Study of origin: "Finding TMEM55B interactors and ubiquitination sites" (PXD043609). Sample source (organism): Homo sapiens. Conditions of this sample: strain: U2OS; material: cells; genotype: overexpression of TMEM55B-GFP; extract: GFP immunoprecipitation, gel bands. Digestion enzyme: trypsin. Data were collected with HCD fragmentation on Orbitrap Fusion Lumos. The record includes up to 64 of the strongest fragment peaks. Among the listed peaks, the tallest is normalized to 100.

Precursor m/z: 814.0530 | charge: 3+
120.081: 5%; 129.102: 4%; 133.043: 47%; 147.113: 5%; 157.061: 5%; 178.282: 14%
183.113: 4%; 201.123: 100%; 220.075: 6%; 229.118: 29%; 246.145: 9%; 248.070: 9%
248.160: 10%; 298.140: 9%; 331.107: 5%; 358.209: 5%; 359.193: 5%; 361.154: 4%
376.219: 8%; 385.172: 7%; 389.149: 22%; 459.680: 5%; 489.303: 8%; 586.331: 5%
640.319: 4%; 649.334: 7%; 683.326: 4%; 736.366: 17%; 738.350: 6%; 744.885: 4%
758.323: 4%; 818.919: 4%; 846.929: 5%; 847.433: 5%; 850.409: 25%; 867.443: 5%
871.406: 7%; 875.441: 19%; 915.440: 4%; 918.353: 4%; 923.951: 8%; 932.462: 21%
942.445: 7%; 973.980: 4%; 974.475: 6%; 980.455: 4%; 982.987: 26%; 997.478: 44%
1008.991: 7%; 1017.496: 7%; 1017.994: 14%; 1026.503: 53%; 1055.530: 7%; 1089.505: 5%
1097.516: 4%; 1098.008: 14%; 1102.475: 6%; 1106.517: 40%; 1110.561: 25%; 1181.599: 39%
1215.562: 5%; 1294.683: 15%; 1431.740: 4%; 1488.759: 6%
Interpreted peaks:
y1+ +K 147.113
y2+ +T 248.160
y3+ +Q 376.219
y4+ +L 489.303
y5+ +C(cam) 649.334
y6+ +S 736.366
y7+ +N 850.409
y8+ +F 997.478
y9+ +I 1110.561
y10+ +A 1181.599
y11+ +L 1294.683
y12+ +H 1431.740
y13+ +G 1488.759
y13++ 744.885
y15++ +GF 846.929
y16++ +G 875.441
y17++ +N 932.462
y18++ +T 982.987
y19++ +S 1026.503
y20++ +C(cam) 1106.517
b2+ +DL 229.118
b3+ +C(cam) 389.149
y1-H2O+ 129.102
y3-H2O+ 358.209
y3-NH3+ 359.193
y8-NH3+ 980.455
y17-NH3++ 923.951
y18-H2O++ 973.980
y18-NH3++ 974.475
y19-H2O++ 1017.496
y19-NH3++ 1017.994
y20-H2O++ 1097.516
y20-NH3++ 1098.008
a2+ 201.123
a3+ 361.154
int C(cam)S-CO 220.075
int C(cam)S 248.070
imm F 120.081
imm C(cam) 133.043
y15++ iso1 847.433
Best match: DLC(cam)STNGGFGHLAIFNSC(cam)LQTK
Confidence in the match: 99%
Other candidates: -
Modified residues: carbamidomethylation on C3 and carbamidomethylation on C18 | Share of listed intensity explained: 83% | Protein's organism: Homo sapiens